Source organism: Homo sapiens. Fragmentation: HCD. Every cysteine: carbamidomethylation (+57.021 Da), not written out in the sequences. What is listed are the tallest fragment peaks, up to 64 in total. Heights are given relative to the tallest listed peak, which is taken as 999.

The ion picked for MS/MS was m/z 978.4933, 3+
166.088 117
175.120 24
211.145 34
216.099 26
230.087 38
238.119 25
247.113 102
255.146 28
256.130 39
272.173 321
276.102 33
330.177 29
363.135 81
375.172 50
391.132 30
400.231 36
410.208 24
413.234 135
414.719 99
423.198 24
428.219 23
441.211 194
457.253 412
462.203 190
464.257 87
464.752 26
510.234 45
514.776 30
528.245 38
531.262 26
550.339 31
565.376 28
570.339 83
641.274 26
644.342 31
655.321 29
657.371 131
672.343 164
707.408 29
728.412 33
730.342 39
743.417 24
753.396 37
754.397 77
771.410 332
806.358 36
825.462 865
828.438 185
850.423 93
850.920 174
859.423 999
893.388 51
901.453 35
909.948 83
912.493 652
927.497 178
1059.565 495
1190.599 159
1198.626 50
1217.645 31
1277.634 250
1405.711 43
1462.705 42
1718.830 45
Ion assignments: 175.120 = y1; 272.173 = y2; 400.231 = y3; 457.253 = y4; 570.339 = y5; 657.371 = y6; 728.412 = y7; 825.462 = y8; 413.234 = y8++; 912.493 = y9; 1059.565 = y10; 1190.599 = y11; 1277.634 = y12; 1462.705 = y14; 859.423 = y17++; 909.948 = y18++; 247.113 = b2; 375.172 = b3; 462.203 = b4; 672.343 = b6; 771.410 = b7; 828.438 = b8; 927.497 = b9; 255.146 = y2-NH3; 850.423 = y17-H2O++; 655.321 = b6-NH3; 707.408 = b7-CH4SO; 753.396 = b7-H2O; 1198.626 = b12-H2O; 644.342 = a6; 743.417 = a7; 211.145 = internal PL; 216.099 = internal QS; 238.119 = internal TPG-H2O; 256.130 = internal TPG; 276.102 = internal M(ox)Q; 363.135 = internal M(ox)QS; 441.211 = internal PGTGQ; 528.245 = internal PGTGQS; 850.920 = y17-H2O++ isotope
Call: VM(ox)QSPLVGVTSTPGTGQSMFSPASIGQPR
Estimated confidence: very strong
Runners-up: none
Mods: oxidation on M2; Molecular formula: C125H205N35O42S2; Calculated monoisotopic mass: 2932.4423 Da; Explained intensity: 87%; Order not fixed by the main ion series: V1-M2, P5-L6, T10-S11, P13-T15, G16-Q17